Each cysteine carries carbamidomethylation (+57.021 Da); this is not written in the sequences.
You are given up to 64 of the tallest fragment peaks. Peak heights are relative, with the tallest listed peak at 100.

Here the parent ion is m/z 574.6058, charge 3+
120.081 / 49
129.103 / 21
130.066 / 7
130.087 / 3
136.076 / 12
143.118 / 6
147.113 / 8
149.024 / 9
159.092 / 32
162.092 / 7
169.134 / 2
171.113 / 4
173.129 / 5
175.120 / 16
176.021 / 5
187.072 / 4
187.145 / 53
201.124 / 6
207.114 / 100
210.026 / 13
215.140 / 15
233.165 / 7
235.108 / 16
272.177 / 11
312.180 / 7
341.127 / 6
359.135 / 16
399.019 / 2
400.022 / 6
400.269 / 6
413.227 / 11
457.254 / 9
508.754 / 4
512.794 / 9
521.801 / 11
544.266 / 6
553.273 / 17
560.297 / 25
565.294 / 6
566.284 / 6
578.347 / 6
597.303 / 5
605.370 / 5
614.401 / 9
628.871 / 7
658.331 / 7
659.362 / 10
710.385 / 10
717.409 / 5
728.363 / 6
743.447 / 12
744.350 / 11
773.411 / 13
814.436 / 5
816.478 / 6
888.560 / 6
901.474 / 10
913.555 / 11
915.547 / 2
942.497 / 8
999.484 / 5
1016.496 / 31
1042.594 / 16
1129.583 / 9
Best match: SFGDWIDQNVFTHR
Conf.: 0.99
Modifications: none | Chemical formula: C78H108N22O23 | Monoisotopic mass: 1720.7958 Da | Precursor error: -0.1 ppm | Bonds covered: 11 of 13
Ion assignments: imm. F at 120.081 | imm. W at 159.092 | y1+ at 175.120 | y3++ at 207.114 | b2+ at 235.108 | y2+ at 312.180 | int. GDW at 359.135 | y3+ at 413.227 | y8++ at 508.754 | y4+ at 560.297 | y9++ at 565.294 | y10++ at 658.331 | y5+ at 659.362 | y12++ at 744.350 | y6+ at 773.411 | y7+ at 901.474 | y8-NH3+ at 999.484 | y8+ at 1016.496 | y9+ at 1129.583

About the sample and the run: Protease used: trypsin. Note that the instrument was Q Exactive.